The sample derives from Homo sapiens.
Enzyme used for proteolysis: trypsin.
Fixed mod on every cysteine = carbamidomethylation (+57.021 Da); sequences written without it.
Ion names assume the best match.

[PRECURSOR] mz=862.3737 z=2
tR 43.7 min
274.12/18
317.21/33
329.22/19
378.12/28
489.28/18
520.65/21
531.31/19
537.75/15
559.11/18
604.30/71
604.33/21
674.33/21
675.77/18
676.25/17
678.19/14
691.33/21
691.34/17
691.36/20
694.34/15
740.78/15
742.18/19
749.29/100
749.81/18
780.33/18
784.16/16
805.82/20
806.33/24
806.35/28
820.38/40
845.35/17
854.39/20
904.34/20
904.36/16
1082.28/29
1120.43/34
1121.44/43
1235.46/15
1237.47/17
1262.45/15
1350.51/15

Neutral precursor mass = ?
1722.733 Da, i.e. (m/z − 1.00728) × 2.

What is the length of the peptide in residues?
Length: 14 residues.

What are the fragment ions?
[(317.21, "y3 +LGK"), (531.31, "y5 +DV"), (691.34, "y6 +C"), (820.38, "y7 +E"), (1120.43, "y9 +GY(ph)"), (1235.46, "y10 +D"), (1350.51, "y11 +D"), (749.29, "y12++ +F"), (805.82, "y13++ +L"), (604.30, "b5"), (904.34, "b7 +GY(ph)"), (674.33, "y6-NH3"), (740.78, "y12-NH3++"), (1121.44, "y9 isotope")]

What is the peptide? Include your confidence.
1) LLFDDGY(ph)ECDVLGK, probability 0.99

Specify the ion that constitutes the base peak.
At m/z 749.29: y12++, corresponding to the last 12 residues (FDDGYECDVLGK), charge 2+.